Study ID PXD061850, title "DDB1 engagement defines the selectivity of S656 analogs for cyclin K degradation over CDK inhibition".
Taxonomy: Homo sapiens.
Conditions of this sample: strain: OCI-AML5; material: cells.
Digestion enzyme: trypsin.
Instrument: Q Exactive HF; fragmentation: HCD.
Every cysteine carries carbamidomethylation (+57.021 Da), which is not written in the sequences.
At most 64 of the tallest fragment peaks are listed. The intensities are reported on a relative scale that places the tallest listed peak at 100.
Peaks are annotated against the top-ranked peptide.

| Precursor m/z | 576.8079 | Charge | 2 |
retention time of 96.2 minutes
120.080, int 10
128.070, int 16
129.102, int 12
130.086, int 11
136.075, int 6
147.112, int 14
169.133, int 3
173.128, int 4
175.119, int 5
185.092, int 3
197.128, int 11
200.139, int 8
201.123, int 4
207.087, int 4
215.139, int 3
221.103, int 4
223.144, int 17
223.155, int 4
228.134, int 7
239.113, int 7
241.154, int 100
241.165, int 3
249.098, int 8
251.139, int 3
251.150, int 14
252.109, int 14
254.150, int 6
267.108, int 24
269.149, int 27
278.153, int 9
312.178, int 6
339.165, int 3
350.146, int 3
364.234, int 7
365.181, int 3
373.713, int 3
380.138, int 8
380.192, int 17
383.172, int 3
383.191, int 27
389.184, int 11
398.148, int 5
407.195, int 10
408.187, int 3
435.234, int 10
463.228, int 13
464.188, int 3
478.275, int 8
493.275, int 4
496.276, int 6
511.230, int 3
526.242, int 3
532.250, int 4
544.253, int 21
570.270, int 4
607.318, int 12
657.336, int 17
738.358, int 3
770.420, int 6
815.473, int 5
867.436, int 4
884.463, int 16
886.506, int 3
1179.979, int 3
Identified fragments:
| m/z | ion |
|---|---|
| 147.11 | y1 |
| 278.15 | y2 |
| 407.20 | y3 |
| 544.25 | y4 |
| 657.34 | y5 |
| 770.42 | y6 |
| 884.46 | y7 |
| 269.15 | b2 |
| 383.19 | b3 |
| 496.28 | b4 |
| 373.71 | b6++ |
| 129.10 | y1-H2O |
| 130.09 | y1-NH3 |
| 389.18 | y3-H2O |
| 526.24 | y4-H2O |
| 867.44 | y7-NH3 |
| 251.14 | b2-H2O |
| 365.18 | b3-H2O |
| 128.07 | a1 |
| 241.15 | a2 |
| 200.14 | int(LN-CO) |
| 223.16 | int(LH-CO) |
| 228.13 | int(LN) |
| 239.11 | int(HE-CO) |
| 249.10 | int(HE-H2O) |
| 251.15 | int(LH) |
| 267.11 | int(HE) |
| 364.23 | int(ILH) |
| 380.14 | int(HEM-H2O) |
| 380.19 | int(LHE) |
| 398.15 | int(HEM) |
| 478.28 | int(NILH) |
| 493.28 | int(ILHE) |
| 511.23 | int(LHEM) |
Ranked matches:
- [+26.0157]-ELNILHEMK: 0.90
Modified residues: an acetaldehyde adduct on the N-terminus
Precursor error: +0.3 ppm
Intensity explained: 72%
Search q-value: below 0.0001
Source protein: Integrin alpha-4 (ITGA4, P13612)
Neutral mass: 1151.601 Da
Stretches of unproven order: E1-L2